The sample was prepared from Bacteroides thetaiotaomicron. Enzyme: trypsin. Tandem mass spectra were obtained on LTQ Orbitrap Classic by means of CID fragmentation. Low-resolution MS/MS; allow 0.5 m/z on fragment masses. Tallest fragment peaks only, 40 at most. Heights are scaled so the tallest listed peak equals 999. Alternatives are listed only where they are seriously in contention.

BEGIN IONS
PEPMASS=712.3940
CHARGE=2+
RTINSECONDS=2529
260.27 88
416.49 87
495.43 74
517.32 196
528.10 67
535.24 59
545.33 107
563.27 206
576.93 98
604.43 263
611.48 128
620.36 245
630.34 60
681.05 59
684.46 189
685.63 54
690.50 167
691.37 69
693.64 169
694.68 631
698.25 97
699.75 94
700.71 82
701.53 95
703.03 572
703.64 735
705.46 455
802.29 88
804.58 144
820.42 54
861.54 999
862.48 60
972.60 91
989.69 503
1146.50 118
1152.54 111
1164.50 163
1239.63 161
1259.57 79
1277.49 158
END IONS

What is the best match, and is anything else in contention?
1. LASYQGVTSTGVIK | 99%

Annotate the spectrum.
y2 at 260.27 | y4 at 416.49 | y10²⁺ at 495.43 | y5 at 517.32 | a5 at 535.24 | b5-H2O at 545.33 | b5 at 563.27 | y11²⁺ at 576.93 | y6 at 604.43 | y12-H2O²⁺ at 611.48 | b6 at 620.36 | precursor-H2O²⁺ at 703.64 | y7 at 705.46 | y8 at 804.58 | b8 at 820.42 | y9 at 861.54 | y9 13C at 862.48 | y10-NH3 at 972.60 | y10 at 989.69 | b12-H2O at 1146.50 | y11 at 1152.54 | b12 at 1164.50 | y12 at 1239.63 | b13-H2O at 1259.57

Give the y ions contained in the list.
y2, y4, y5, y6, y7, y8, y9, y10, y11 and y12.

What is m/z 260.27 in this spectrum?
The peak at m/z 260.27 belongs to y2, i.e. the last 2 residues (IK), charge 1+.

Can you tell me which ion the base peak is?
The identity of the m/z 861.54 peak is y9: the last 9 residues (GVTSTGVIK), charge 1+.

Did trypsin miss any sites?
Missed cleavages: none.